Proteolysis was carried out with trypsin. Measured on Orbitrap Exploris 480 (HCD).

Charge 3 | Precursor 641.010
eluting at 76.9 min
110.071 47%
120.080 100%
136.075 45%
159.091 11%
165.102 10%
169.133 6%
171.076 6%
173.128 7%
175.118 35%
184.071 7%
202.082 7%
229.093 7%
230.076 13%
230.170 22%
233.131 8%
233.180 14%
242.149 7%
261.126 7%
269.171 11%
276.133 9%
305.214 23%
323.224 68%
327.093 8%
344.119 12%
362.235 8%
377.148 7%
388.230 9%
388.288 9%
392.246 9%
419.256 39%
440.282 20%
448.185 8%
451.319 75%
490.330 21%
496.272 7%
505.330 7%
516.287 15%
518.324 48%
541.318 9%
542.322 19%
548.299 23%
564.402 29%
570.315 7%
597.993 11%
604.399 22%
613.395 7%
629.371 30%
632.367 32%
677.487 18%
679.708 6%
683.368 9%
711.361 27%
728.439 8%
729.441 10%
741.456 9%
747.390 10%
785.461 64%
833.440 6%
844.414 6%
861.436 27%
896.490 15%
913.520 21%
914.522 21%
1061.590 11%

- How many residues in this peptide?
  Residue count: 15.

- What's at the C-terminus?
  Arginine, written R.

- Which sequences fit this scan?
  #1 [TMTpro]-GGVNDNFQGVLQNVR, firm

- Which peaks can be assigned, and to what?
  120.08: F immonium
175.12: y1
305.21: whole tag
344.12: int(NDN)
362.24: b1
377.15: int(DNF)
388.23: y3
419.26: b2
490.33: a3
516.29: y4
518.32: b3
629.37: y5
632.37: b4
728.44: y6
747.39: b5
785.46: y7
833.44: a6
844.41: b6-NH3
861.44: b6
896.49: y8-NH3
913.52: y8
914.52: y8 isotope